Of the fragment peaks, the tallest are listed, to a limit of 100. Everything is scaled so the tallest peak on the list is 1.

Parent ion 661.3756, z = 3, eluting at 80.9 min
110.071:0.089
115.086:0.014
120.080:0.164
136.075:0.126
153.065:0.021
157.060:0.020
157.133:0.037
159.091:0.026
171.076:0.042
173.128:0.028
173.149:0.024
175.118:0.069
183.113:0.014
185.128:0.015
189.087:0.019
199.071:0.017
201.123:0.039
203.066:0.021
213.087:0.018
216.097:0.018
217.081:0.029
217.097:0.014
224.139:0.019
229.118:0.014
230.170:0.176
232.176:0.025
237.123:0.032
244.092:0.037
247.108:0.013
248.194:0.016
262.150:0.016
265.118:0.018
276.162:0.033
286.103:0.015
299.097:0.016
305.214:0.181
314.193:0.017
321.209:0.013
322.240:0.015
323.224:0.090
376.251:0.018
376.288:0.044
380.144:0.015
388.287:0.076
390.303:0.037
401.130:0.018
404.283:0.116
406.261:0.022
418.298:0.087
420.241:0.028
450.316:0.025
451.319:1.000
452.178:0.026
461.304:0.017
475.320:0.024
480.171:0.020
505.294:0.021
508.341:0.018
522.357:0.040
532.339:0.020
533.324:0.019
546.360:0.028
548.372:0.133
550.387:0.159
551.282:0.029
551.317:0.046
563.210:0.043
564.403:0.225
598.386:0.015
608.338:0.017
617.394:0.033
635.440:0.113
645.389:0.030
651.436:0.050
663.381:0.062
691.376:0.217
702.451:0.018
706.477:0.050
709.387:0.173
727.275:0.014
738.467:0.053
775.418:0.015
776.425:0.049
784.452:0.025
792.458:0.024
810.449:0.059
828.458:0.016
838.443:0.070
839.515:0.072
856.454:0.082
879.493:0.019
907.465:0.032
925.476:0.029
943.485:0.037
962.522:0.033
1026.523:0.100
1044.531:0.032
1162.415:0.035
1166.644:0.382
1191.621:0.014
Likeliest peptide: (tmtpro)-VM(ox)GTFSTVTSTVK(tmtpro) - confident, 99%
PTMs: a TMTpro tag on the N-terminus, oxidation on M2 and a TMTpro tag on K13
Mass error: -0.1 ppm
Intensity explained: 48%
Backbone bonds with an ion: 12 of 12
Source protein: Signal recognition particle receptor subunit alpha (Srpra, Q9DBG7)
Position in protein: 372-384
Order not shown by the fragments: none
Peak assignments: 451.319 = y1, 691.376 = b4-H2O, 305.214 = cleaved tag, 709.387 = b4, 120.080 = immonium F, 550.387 = y2, 404.283 = b1, 1026.523 = b7-H2O, 856.454 = b5, 839.515 = y5, 838.443 = b5-H2O, 738.467 = y4, 651.436 = y3, 551.317 = b2, 376.288 = a1, 171.076 = int(ST-H2O), 201.123 = int(TV), 943.485 = b6, 1044.531 = b7, 645.389 = b4-CH4SO, 925.476 = b6-H2O, 173.128 = int(TV-CO), 792.458 = b5-CH4SO, 879.493 = b6-CH4SO, 189.087 = int(ST), 608.338 = b3, 828.458 = a5, 183.113 = int(TV-H2O)

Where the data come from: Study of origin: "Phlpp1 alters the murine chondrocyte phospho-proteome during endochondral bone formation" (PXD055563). The sample analysed here came from Mus musculus. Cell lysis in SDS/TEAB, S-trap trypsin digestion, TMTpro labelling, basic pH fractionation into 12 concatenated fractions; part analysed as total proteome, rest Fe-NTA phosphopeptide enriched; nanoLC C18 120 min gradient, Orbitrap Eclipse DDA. Sample conditions: material: chondrocytes; extract: total protein (unenriched); fraction: 02. Peptides were generated by digestion with trypsin.